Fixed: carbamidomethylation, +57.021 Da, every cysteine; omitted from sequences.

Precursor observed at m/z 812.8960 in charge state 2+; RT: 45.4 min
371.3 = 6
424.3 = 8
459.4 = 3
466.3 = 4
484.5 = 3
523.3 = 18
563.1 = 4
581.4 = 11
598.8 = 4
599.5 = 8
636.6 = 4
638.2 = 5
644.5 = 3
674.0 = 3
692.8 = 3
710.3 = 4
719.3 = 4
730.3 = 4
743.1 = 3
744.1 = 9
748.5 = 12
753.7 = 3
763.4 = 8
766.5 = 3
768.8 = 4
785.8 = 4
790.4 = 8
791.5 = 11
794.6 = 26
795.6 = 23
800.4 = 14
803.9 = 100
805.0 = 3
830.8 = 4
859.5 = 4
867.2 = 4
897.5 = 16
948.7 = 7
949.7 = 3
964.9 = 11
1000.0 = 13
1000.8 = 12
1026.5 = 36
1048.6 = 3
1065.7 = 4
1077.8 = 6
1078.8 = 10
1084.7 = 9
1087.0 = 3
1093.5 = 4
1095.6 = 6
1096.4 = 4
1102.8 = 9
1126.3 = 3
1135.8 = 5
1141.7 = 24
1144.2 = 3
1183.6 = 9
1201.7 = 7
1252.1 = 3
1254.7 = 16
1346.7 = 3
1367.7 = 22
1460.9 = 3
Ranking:
1. EKLLDEMQDVYNK (0.99)
Mods: none
Elemental formula: C70H113N17O25S
Mass error: -2.4 ppm
Intensity explained: 54%
Bonds covered: 8 of 12
Source protein: Eukaryotic translation initiation factor 3 subunit C (NIP1, P32497)
Observed mass: 1623.777 Da
Order taken from the database: E1-K2, Q8-D9, Y11-K13
Peak assignments:
371.3 = 6 = b3
424.3 = 8 = y3
459.4 = 3 = n/a
466.3 = 4 = b4-H2O
484.5 = 3 = b4
523.3 = 18 = y4
563.1 = 4 = n/a
581.4 = 11 = b5-H2O
598.8 = 4 = n/a
599.5 = 8 = b5
636.6 = 4 = n/a
638.2 = 5 = n/a
644.5 = 3 = n/a
674.0 = 3 = n/a
692.8 = 3 = n/a
710.3 = 4 = n/a
719.3 = 4 = n/a
730.3 = 4 = n/a
743.1 = 3 = n/a
744.1 = 9 = n/a
748.5 = 12 = y6-H2O or y12^2
753.7 = 3 = n/a
763.4 = 8 = n/a
766.5 = 3 = y6
768.8 = 4 = n/a
785.8 = 4 = n/a
790.4 = 8 = n/a
791.5 = 11 = n/a
794.6 = 26 = n/a
795.6 = 23 = n/a
800.4 = 14 = n/a
803.9 = 100 = precursor-H2O^2
805.0 = 3 = n/a
830.8 = 4 = n/a
859.5 = 4 = b7
867.2 = 4 = n/a
897.5 = 16 = y7
948.7 = 7 = n/a
949.7 = 3 = n/a
964.9 = 11 = n/a
1000.0 = 13 = n/a
1000.8 = 12 = n/a
1026.5 = 36 = y8
1048.6 = 3 = n/a
1065.7 = 4 = n/a
1077.8 = 6 = n/a
1078.8 = 10 = n/a
1084.7 = 9 = b9-H2O
1087.0 = 3 = n/a
1093.5 = 4 = n/a
1095.6 = 6 = n/a
1096.4 = 4 = n/a
1102.8 = 9 = b9
1126.3 = 3 = n/a
1135.8 = 5 = n/a
1141.7 = 24 = y9
1144.2 = 3 = n/a
1183.6 = 9 = n/a
1201.7 = 7 = b10
1252.1 = 3 = n/a
1254.7 = 16 = y10
1346.7 = 3 = b11-H2O
1367.7 = 22 = y11
1460.9 = 3 = b12-H2O

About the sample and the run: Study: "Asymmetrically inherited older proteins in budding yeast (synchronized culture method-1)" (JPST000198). Sample source (organism): Saccharomyces cerevisiae. Recorded for this sample: material: daughter cells; treatment: alpha-factor synchronization; time: one cell cycle after G1 release; fraction: fraction 3. The peptides result from digestion with trypsin. The data come from LTQ Orbitrap. Fragment masses are of low resolution, good to about 0.5 m/z.